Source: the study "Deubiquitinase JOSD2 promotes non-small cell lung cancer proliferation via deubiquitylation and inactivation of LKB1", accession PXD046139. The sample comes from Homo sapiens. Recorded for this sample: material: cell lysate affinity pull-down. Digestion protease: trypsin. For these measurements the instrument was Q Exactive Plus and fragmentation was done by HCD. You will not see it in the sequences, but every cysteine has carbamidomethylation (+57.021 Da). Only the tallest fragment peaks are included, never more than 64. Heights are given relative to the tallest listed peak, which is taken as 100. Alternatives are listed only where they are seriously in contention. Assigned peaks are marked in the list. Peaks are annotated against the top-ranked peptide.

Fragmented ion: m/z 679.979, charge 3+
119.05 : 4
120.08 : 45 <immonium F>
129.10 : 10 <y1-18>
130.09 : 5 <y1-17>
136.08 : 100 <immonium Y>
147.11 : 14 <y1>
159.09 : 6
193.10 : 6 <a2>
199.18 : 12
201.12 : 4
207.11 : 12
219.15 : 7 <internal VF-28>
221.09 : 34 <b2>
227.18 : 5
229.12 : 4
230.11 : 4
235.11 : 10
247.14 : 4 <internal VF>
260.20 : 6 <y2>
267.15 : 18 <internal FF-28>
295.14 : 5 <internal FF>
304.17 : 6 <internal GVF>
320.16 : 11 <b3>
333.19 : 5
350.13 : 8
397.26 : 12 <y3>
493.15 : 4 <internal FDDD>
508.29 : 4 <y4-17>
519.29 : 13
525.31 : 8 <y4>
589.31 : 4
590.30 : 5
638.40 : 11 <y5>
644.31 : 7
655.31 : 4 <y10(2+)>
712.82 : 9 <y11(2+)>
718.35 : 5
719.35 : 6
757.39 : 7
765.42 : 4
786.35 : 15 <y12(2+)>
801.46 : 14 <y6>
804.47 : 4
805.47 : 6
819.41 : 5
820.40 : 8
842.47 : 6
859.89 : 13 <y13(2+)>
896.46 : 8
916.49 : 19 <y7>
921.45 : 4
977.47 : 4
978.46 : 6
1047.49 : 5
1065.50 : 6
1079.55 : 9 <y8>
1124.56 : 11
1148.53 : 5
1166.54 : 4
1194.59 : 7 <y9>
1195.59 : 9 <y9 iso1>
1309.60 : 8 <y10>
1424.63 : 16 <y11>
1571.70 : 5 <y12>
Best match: YGVFFDDDYDYLQHLK
Estimated probability: 0.99
Modifications: none
Formula: C97H128N20O29
Explained intensity: 68%
Backbone bonds with an ion: 14 of 15
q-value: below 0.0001
From protein: Protein LTV1 homolog (LTV1, Q96GA3)
Protein's organism: Homo sapiens
Precursor neutral mass: 2036.915 Da
Stretches of unproven order: Y1-G2